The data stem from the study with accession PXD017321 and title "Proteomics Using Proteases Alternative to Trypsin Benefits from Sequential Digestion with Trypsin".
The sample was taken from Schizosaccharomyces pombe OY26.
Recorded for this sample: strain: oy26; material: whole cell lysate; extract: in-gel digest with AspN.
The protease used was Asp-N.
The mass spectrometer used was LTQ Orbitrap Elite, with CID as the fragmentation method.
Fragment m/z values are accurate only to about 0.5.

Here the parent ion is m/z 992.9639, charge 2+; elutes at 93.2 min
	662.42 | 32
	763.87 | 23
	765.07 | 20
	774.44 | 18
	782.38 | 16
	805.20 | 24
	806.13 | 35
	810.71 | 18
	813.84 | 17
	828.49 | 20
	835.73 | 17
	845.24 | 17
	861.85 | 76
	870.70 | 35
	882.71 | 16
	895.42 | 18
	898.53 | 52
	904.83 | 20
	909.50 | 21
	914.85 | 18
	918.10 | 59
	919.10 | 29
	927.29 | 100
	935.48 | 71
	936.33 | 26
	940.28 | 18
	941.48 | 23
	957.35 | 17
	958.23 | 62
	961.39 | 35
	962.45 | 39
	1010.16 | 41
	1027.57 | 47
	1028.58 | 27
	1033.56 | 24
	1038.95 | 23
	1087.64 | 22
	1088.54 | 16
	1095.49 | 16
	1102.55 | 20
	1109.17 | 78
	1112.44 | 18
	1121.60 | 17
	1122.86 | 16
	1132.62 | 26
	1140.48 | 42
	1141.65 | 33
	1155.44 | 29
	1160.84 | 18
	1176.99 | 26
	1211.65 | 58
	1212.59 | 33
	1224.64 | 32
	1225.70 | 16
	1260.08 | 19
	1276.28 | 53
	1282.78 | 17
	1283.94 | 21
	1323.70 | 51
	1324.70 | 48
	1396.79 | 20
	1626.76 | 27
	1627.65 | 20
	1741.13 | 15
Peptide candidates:
* DSVESANAAIEHVN(deam)GMLLN (prob. 90%)
Mods: deamidation on N14 | Monoisotopic mass: 1983.9208 Da | Mass error: -3.8 ppm | Organism: Schizosaccharomyces pombe | Neutral mass: 1983.913 Da
Ion assignments: y(6) at 662.42, y(8) at 898.53, y(9) at 1027.57, y(10) at 1140.48, y(11) at 1211.65, y(12) at 1282.78, y(13) at 1396.79, y(18)++ at 935.48, b(8) at 774.44, b(11) at 1087.64, b(12) at 1224.64, b(13) at 1323.70, b(16) at 1626.76, b(17)++ at 870.70, b(9)-NH3 at 828.49, b(10)-NH3 at 941.48, y(9) isotope at 1028.58, b(11) isotope at 1088.54, y(10) isotope at 1141.65, y(11) isotope at 1212.59, b(12) isotope at 1225.70, b(13) isotope at 1324.70, b(16) isotope at 1627.65